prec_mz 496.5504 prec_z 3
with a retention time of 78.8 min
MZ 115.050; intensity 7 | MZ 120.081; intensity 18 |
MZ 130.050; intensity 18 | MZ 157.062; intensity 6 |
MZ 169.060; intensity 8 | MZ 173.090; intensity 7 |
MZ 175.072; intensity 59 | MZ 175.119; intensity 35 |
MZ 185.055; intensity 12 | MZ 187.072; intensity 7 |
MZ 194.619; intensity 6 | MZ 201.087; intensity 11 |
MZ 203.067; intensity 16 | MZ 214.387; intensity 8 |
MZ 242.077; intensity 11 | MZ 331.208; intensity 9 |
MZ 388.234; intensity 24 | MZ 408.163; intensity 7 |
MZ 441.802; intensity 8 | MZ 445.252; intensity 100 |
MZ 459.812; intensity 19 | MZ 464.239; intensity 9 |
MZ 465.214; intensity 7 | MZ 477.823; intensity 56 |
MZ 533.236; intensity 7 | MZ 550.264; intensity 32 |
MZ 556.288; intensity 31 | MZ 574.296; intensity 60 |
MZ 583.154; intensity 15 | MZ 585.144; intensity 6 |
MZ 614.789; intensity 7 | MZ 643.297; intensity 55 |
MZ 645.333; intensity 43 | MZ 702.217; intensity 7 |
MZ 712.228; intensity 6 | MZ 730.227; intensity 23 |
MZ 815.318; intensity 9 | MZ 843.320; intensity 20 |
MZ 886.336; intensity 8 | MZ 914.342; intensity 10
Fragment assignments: 331.208 (y3); 445.252 (y4); 464.239 (y8-NH3^2); 556.288 (y5-H2O); 574.296 (y5); 614.789 (y11-NH3^2); 643.297 (b12^2)
Top hit: NGAGEDNQQENKPS - 90%
Modified residues: none
Mass error: +0.6 ppm
Intensity explained: 34%
Cleavages seen: 4 of 13
Protein's organism: Homo sapiens
Order not shown by the fragments: N1-Q9, P13-S14

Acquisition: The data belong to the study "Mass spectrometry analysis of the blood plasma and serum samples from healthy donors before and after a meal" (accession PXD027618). The sample under study is from Homo sapiens. The sample: material: blood serum; clinical group: healthy; extract: endogenous peptides (below 10 kDa ultrafiltrate, C18 desalted). The peptides were measured without protease digestion. The spectra were recorded on Q Exactive HF.